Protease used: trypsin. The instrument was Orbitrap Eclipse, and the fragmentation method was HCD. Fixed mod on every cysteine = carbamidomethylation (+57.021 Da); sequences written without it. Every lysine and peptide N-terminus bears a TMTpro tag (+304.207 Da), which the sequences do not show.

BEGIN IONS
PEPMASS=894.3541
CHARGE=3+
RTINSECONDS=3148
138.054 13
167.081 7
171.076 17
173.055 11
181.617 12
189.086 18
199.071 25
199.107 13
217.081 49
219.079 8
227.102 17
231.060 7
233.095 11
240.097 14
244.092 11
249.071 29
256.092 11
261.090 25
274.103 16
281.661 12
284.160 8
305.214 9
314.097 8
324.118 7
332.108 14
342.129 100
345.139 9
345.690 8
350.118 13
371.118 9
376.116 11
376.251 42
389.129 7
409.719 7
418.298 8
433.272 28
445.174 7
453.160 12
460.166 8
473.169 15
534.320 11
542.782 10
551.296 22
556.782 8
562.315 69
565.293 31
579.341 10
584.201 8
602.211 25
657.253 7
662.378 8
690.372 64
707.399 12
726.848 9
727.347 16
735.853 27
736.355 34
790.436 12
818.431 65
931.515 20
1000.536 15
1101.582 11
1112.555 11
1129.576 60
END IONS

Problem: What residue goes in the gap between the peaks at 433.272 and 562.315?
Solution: Gap: 129.043 | Match: glutamate (E) | Residue mass: 129.043

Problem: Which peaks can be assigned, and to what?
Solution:
mz,ion
249.071,y2
350.118,y3
376.251,b1
433.272,b2
562.315,b3
690.372,b4
818.431,b5
931.515,b6
231.060,y2-H2O
332.108,y3-H2O
1000.536,b7-H3PO4
1129.576,b8-H3PO4
534.320,a3
662.378,a4
790.436,a5
244.092,internal AGD
256.092,internal GDT-H2O
274.103,internal GDT
324.118,internal PED-H2O
342.129,internal PED
345.139,internal AGDT
376.116,internal EDM
389.129,internal GDTD
473.169,internal PEDM
602.211,internal PEDME
305.214,cleaved tag

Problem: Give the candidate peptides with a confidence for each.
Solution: AGEQQLS(+79.97)EPEDMEMEAGDTDD, probability 0.99

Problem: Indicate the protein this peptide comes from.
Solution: Ubiquitin carboxyl-terminal hydrolase 7 (USP7, Q93009), residues 12 to 32.

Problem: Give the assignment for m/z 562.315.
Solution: What appears at m/z 562.315 is b3, namely the first 3 residues (AGE), charge 1+.